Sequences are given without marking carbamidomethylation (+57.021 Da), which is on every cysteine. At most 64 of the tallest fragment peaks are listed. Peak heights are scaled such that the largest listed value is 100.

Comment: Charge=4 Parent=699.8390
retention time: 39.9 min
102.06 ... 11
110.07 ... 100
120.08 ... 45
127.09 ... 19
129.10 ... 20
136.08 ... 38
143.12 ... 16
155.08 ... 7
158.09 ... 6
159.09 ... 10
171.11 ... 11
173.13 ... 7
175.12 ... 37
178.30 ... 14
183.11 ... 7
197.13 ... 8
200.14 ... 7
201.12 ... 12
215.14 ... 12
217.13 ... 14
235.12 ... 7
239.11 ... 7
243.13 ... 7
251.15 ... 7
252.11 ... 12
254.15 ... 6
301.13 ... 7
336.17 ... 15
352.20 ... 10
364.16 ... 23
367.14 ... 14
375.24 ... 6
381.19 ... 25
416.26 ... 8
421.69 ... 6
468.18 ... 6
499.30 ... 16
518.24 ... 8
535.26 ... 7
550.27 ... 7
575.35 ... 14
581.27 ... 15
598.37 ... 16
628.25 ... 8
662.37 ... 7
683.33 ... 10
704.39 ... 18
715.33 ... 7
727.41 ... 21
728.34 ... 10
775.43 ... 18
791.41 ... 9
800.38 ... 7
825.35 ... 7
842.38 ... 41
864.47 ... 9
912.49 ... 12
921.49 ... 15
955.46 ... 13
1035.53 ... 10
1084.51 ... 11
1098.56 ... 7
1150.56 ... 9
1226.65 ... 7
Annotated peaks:
102.06: Imm-E
110.07: Imm-H
120.08: Imm-F
143.12: internal IG-CO
158.09: y1-NH3
171.11: internal IG
175.12: y1
197.13: b2-H2O
215.14: b2
239.11: internal TH
243.13: internal IE
252.11: internal HN
352.20: b3
367.14: internal HND
416.26: y4
421.69: b7^2+
468.18: internal THND
499.30: y5-CH4SO
550.27: y10^2+
581.27: b5
598.37: y6-CH4SO
662.37: y6
683.33: y13-CH4SO^2+
715.33: y13^2+
727.41: y7-CH4SO
728.34: b6
791.41: y7
800.38: y15^2+
825.35: b7-NH3
842.38: b7
864.47: y8-CH4SO
921.49: y9-CH4SO
955.46: b8
1035.53: y10-CH4SO
1084.51: b9
1150.56: y11-CH4SO
Shortlist:
1. LTHNDFNIEIGITNN[Deamidated]NGHEVM[Oxidation]AAVR [0.45]
2. LTHNDFNIEIGITN[Deamidated]NNGHEVM[Oxidation]AAVR [0.35]
3. LTHNDFNIEIGITNNN[Deamidated]GHEVM[Oxidation]AAVR [0.20]
Positional isomers that this scan does not fully resolve.
Protein match: Tyrosinase copper-binding domain-containing protein (O3P69_015363, A0AAW0T582)

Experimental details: Source organism: Scylla paramamosain. The peptides come from proteins digested with trypsin. The mass spectrometer used was Orbitrap Fusion Lumos, with HCD as the fragmentation method.